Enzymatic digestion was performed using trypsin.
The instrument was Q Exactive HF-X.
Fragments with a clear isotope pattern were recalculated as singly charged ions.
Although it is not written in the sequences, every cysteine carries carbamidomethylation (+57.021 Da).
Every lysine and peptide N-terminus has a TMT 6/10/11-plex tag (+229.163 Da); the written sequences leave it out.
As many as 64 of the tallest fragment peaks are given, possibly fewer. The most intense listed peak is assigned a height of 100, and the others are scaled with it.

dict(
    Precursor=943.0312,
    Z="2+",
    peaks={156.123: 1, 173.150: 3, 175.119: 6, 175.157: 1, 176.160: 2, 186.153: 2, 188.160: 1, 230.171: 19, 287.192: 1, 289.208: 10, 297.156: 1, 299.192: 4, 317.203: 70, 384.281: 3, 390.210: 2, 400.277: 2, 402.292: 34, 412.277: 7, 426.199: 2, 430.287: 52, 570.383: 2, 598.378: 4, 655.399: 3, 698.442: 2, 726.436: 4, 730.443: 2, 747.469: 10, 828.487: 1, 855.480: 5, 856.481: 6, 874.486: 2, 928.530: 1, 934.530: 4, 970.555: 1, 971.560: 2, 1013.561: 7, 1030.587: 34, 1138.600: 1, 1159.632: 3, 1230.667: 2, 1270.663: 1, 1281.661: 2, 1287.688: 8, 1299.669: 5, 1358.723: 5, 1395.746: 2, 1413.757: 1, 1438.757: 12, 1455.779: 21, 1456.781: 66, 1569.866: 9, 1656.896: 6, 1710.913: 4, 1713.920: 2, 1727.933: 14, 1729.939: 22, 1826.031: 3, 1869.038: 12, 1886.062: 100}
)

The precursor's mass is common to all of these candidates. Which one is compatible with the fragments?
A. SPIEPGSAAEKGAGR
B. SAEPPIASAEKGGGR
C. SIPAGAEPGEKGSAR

C.

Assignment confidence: 99%
Annotation:
- 317.20: b1
- 430.29: b2
- 402.29: a2
- 1030.59: y8
- 1455.78: y13
- 230.17: whole tag
- 1438.76: y13-NH3
- 747.47: y5
- 289.21: a1
- 1287.69: y11
- 412.28: b2-H2O
- 1013.56: y8-NH3
- 175.12: y1
- 1358.72: y12
- 855.48: b7
- 598.38: b4
- 726.44: b6
- 1159.63: y9
- 655.40: b5
- 1230.67: y10
- 698.44: a6
- 390.21: y4
- 730.44: y5-NH3
- 570.38: a4
- 426.20: int. PAGAE
- 1138.60: b10
- 297.16: int. PAGA
- 1270.66: y11-NH3